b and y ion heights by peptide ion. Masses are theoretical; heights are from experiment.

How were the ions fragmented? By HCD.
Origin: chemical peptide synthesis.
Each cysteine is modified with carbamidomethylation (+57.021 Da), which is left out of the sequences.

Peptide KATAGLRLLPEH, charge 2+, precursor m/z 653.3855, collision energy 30
[156.077:100](y1)  [200.139:9](b2)  [285.119:5](y2)  [301.187:3](b3)
[349.719:1](b7++)  [372.224:4](b4)  [382.172:64](y3)  [406.261:1](b8++)
[429.246:1](b5)  [462.803:4](b9++)  [495.256:5](y4)  [511.329:6](b10++)
[542.330:2](b6)  [553.819:16](y10++)  [575.851:14](b11++)  [589.338:11](y11++)
[608.340:1](y5)  [698.431:5](b7)  [764.441:4](y6)  [811.515:6](b8)
[877.525:3](y7)  [924.599:57](b9)  [934.547:15](y8)  [1005.584:13](y9)
[1021.652:2](b10)  [1106.632:27](y10)  [1150.694:51](b11)  [1177.669:20](y11)

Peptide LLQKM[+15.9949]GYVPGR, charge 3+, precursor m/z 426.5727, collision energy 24
[165.100:15](y3++)  [175.119:6](y1)  [214.634:2](y4++)  [227.175:15](b2)
[232.140:3](y2)  [329.193:100](y3)  [344.197:1](b6++)  [355.234:3](b3)
[398.195:1](y7++)  [425.728:4](b7++)  [428.262:18](y4)  [462.242:14](y8++)
[475.262:1](b8++)  [483.329:1](b4)  [526.271:30](y9++)  [582.813:34](y10++)
[591.325:3](y5)  [630.364:1](b5)  [648.346:10](y6)  [687.386:3](b6)
[795.382:11](y7)  [850.449:16](b7)  [923.477:2](y8)  [949.518:2](b8)

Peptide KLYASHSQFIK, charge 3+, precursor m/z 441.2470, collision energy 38
[147.113:100](y1)  [242.186:16](b2)  [260.197:35](y2)  [350.692:10](b6++)
[380.211:22](y6++)  [394.208:24](b7++)  [405.250:4](b3)  [407.265:25](y3)
[423.727:17](y7++)  [458.238:13](b8++)  [459.246:10](y8++)  [531.772:4](b9++)
[535.324:17](y4)  [540.777:9](y9++)  [563.319:6](b5)  [622.356:58](y5)
[759.415:23](y6)  [846.447:26](y7)  [915.468:5](b8)  [917.484:27](y8)
[1080.547:5](y9)

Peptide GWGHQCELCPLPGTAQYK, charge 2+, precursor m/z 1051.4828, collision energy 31
[147.113:2](y1)  [244.108:2](b2)  [310.176:14](y2)  [509.272:9](y4)
[566.247:19](b5)  [610.320:3](y5)  [667.341:8](y6)  [726.278:7](b6)
[764.394:100](y7)  [855.320:10](b7)  [901.422:7](y15++)  [929.932:6](y16++)
[968.404:17](b8)  [974.531:32](y9)  [1128.435:19](b9)  [1134.561:15](y10)
[1247.645:3](y11)  [1338.572:24](b11)  [1376.688:2](y12)  [1536.719:3](y13)

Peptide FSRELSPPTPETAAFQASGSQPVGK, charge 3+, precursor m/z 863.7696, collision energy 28
[147.113:21](y1)  [204.134:55](y2)  [400.255:92](y4)  [508.264:17](b9++)
[672.367:54](y7)  [707.354:32](b13++)  [720.367:84](b6)  [742.873:65](b14++)
[759.400:69](y8)  [787.894:32](y16++)  [816.407:25](b15++)  [830.437:74](y9)
[915.955:26](b17++)  [935.471:20](y19++)  [958.495:40](y10)  [959.471:28](b18++)
[1015.521:100](b9)  [1105.564:57](y11)  [1176.601:24](y12)